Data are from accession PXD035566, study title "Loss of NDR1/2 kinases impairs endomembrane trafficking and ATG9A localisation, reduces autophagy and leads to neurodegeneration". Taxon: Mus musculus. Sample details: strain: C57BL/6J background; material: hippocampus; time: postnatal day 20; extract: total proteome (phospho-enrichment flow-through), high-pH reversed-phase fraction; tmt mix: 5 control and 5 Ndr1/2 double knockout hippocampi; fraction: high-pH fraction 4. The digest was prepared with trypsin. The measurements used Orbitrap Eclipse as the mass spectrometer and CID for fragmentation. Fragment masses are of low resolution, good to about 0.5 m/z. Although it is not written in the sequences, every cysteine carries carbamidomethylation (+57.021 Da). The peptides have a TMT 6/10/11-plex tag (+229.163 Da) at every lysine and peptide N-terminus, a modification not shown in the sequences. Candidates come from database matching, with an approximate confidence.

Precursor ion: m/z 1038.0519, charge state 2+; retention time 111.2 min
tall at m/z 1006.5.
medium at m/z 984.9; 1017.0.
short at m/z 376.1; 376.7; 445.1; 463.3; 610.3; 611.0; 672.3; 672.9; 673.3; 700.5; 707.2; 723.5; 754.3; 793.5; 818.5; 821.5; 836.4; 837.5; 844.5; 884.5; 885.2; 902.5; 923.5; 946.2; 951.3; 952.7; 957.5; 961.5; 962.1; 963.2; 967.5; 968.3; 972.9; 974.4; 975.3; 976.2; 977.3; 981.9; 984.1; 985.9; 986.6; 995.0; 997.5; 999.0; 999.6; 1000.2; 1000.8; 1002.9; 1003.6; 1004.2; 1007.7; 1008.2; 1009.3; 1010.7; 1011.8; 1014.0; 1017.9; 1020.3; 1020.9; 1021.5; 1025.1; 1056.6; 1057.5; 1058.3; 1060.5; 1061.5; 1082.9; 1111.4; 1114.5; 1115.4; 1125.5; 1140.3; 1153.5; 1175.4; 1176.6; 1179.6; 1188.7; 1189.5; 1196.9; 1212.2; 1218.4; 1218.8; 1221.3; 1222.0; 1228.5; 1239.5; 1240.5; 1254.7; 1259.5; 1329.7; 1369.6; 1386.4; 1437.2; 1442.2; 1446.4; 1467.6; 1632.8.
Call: TITM[+15.9949]ETSDDLLFSK (probable)
Modifications: oxidation on M4; Elemental formula: C85[13C]8H153N17[15N]2O31S; Matched intensity: 2%; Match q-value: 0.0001; From protein: DnaJ heat shock protein family (Hsp40) member C13 (Dnajc13, D4AFX7); Neutral mass: 2074.089 Da
Labelled peaks: y5 at 836.4, y6 at 951.3, y2 at 463.3